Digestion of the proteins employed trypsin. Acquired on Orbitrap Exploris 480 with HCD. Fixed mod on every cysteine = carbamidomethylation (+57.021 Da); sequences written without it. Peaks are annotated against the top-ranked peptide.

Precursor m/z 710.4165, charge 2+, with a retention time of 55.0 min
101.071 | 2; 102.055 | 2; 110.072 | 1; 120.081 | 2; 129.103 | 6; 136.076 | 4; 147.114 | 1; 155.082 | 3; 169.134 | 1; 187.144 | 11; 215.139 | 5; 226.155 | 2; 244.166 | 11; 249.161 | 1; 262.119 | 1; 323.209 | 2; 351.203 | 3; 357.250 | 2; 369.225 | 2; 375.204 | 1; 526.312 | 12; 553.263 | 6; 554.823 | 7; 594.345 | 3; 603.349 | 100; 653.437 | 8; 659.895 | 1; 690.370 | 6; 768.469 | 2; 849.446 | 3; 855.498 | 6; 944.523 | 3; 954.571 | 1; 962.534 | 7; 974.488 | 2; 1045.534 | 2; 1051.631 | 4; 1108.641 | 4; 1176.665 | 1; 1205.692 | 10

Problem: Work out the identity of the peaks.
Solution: 147.114 (y(1) +K); 244.166 (y(2) +P); 357.250 (y(3) +L); 653.437 (y(6) +PAK); 768.469 (y(7) +D); 855.498 (y(8) +S); 954.571 (y(9) +V); 526.312 (y(10)++ +P); 1108.641 (y(11) +G); 554.823 (y(11)++); 1205.692 (y(12) +P); 603.349 (y(12)++); 659.895 (y(13)++ +L); 215.139 (b(2) +TL); 1176.665 (b(12)); 129.103 (y(1)-H2O); 226.155 (y(2)-H2O); 594.345 (y(12)-H2O++); 351.203 (b(4)-H2O); 187.144 (a(2)); 155.082 (internal PG); 553.263 (internal PGPVSD)

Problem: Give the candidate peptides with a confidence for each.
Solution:
* TLPGPVSDPAKLPK, probability 99%

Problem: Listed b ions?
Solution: b2 and b12.

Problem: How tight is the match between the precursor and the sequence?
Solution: The computed m/z is 710.4139; the error is therefore +3.6 ppm.

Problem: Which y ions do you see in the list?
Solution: y1, y2, y3, y6, y7, y8, y9, y10, y11, y12 and y13.

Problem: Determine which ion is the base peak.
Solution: That peak, m/z 603.349, is y(12)++: the last 12 residues (PGPVSDPAKLPK), charge 2+.